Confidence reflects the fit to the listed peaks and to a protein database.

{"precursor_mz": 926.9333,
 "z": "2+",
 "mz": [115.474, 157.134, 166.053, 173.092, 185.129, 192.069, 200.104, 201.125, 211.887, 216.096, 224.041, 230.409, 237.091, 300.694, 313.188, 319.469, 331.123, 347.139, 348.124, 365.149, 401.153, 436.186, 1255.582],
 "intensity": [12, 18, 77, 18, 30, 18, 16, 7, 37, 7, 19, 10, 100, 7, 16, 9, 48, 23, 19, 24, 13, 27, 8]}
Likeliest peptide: TNDVAGDGTTTATVLAQAM[Oxidation] (prob. 90%)
Modifications: oxidation on M19
Molecular formula: C74H125N21O32S
Share of listed intensity explained: 76%
Protein match: Chaperonin GroEL (groEL, P28598)
Residues: 80-98
Organism: Bacillus subtilis
Observed mass: 1851.852 Da
Termini: one end was not made by the enzyme
Residues whose order the peaks leave open: T1-N2, V4-L15
Peak identities:
mz,ion
237.09,y2+
166.05,y1+
331.12,b3+
185.13,int LA
436.19,y4+
365.15,y3+
347.14,y3-H2O+
348.12,y3-NH3+
173.09,y2-CH4SO+
157.13,int LA-CO
200.10,int AQ
313.19,int LAQ
216.10,b2+
201.13,int TV

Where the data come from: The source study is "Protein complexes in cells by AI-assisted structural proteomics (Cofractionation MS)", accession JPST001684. The biological material was derived from Bacillus subtilis subsp. subtilis str. 168. The digest was prepared with trypsin. Data acquired on Q Exactive.